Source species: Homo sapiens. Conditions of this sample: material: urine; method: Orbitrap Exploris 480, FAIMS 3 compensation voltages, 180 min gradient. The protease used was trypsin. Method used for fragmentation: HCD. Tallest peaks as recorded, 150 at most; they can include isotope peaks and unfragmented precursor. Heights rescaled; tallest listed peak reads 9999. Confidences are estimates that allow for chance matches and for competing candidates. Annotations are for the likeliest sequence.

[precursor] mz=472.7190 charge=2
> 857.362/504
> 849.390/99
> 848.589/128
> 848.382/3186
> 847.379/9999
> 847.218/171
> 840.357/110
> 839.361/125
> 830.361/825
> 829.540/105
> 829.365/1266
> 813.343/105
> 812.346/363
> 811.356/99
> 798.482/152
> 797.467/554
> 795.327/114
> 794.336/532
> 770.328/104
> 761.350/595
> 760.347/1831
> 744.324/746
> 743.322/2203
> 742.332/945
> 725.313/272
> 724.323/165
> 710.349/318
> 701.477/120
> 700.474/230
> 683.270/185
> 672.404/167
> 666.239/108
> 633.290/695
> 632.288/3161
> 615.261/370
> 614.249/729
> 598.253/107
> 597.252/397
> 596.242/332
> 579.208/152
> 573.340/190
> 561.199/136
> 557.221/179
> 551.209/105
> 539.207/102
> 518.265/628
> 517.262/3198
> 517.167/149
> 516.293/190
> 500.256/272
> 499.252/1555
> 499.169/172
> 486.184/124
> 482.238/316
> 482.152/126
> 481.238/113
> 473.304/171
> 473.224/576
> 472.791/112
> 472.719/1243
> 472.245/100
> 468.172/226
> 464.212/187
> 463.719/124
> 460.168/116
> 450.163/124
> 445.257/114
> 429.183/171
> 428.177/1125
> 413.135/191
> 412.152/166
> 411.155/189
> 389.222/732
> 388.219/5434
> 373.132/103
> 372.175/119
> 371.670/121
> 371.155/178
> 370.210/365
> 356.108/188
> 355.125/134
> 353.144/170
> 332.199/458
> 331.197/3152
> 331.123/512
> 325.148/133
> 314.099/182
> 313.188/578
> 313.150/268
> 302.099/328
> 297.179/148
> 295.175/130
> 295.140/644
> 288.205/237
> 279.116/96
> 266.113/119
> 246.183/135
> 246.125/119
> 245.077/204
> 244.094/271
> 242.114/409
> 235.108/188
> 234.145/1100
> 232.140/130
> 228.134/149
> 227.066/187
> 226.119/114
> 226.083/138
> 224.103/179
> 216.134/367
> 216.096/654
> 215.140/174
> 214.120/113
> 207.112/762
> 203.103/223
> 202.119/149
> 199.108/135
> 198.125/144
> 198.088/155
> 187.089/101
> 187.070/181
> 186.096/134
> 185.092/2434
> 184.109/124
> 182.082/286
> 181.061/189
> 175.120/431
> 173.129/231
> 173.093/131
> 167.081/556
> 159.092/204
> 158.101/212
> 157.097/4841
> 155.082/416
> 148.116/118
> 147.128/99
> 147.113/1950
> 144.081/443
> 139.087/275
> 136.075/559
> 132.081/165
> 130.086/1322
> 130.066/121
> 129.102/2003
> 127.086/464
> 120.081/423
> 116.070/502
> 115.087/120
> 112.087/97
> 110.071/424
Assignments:
127.086	internal GP-CO
129.102	y1-H2O
130.086	y1-NH3
147.113	y1
148.116	y1 isotope
155.082	internal GP
157.097	a2
158.101	a2 isotope
167.081	b2-H2O
185.092	b2
186.096	b2 isotope
187.070	internal EG
198.088	internal SQ-H2O
216.096	internal SQ
216.134	y2-H2O
224.103	internal GPS-H2O
227.066	internal DE-H2O
234.145	y2
242.114	internal GPS
244.094	internal QD
245.077	internal DE
295.140	b3-H2O
302.099	internal DEG
313.150	b3
313.188	y3-H2O
331.123	internal SQD
331.197	y3
332.199	y3 isotope
370.210	y4-H2O
371.155	internal EGPS
371.670	y7-H2O++
388.219	y4
389.222	y4 isotope
411.155	b4-NH3
428.177	b4
429.183	b4 isotope
460.168	internal SQDE
463.719	prec-H2O++
472.719	prec++
473.224	prec++ isotope
499.252	y5-H2O
500.256	y5-H2O isotope
517.262	y5
518.265	y5 isotope
539.207	b5-H2O
557.221	b5
615.261	y6-NH3
632.288	y6
633.290	y6 isotope
742.332	y7-H2O
743.322	y7-NH3
744.324	y7-NH3 isotope
760.347	y7
761.350	y7 isotope
829.365	y8-H2O
847.379	y8
848.382	y8 isotope
849.390	y8 2nd isotope
Leading candidate: PSQDEGPSK
How sure: firm
PTMs: none
Molecular formula: C38H61N11O17
Share of listed intensity explained: 77%
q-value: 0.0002
Protein match: Polymeric immunoglobulin receptor (PIGR, P01833)
Stretches of unproven order: none